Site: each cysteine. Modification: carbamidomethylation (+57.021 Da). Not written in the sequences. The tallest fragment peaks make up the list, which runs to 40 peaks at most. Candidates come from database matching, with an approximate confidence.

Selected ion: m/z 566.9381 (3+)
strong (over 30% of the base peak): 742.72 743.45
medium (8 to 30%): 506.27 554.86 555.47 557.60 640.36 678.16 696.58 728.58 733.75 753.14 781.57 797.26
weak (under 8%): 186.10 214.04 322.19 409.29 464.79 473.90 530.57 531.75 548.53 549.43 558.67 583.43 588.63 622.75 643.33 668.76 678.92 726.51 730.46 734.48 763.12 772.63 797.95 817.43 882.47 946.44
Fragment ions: y4 (506.27); y5 (643.33); y5++ (322.19); y6 (730.46); y7 (817.43); y7++ (409.29); y8 (946.44); y8++ (473.90); y9++ (530.57); y12++ (622.75); y13++ (696.58); y14++ (753.14); y15++ (781.57); b6 (583.43); b7 (640.36); b9 (882.47); b15++ (763.12)
Peptide call: HGLFGAGIESSHAMER
Confidence in the match: 0.99
Theoretical neutral mass: 1697.7944 Da | Share of listed intensity explained: 30% | Bond coverage: 12 of 15 | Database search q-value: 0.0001 | Protein match: Uncharacterized protein (NWMN_1278, A0A0H3K8J2) | Measured neutral mass: 1697.792 Da | Residues the ladder does not order: G5-A6, A13-E15

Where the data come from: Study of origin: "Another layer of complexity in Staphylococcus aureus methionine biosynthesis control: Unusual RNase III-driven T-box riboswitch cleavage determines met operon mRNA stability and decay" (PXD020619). Organism(s): Staphylococcus aureus subsp. aureus str. Newman. The protein sample was treated with trypsin for digestion. Fragmentation technique: CID. Fragment masses are of low resolution, good to about 0.5 m/z.